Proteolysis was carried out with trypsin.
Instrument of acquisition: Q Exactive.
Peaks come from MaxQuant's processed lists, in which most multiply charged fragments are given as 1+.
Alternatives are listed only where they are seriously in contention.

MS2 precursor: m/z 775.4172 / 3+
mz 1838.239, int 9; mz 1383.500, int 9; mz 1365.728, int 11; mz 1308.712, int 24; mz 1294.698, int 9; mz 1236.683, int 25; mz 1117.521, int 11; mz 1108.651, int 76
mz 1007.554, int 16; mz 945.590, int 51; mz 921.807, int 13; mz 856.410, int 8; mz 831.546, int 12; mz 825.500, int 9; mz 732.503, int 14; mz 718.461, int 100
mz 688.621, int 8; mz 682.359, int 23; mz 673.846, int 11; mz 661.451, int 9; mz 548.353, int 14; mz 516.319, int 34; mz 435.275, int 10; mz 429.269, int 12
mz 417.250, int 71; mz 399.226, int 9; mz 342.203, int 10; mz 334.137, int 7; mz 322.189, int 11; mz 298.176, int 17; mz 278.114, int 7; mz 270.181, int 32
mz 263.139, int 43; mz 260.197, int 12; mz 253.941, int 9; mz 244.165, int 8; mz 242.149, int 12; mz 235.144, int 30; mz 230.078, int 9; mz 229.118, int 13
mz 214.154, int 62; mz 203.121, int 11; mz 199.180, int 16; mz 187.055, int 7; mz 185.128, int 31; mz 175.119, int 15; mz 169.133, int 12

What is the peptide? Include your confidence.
{"VYVQQNGVDNVYNLGLILFR": "confident"}

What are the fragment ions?
175.119 y1, 235.144 a2, 263.139 b2, 322.189 y2, 435.275 y3, 548.353 y4, 661.451 y5, 718.461 y6, 831.546 y7, 945.590 y8, 1108.651 y9, 1117.521 b10

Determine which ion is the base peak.
You are looking at y6 at m/z 718.461, which corresponds to the last 6 residues (GLILFR), charge 1+.

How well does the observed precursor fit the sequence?
Compared with the calculated m/z (775.4181), the error amounts to -1.2 ppm.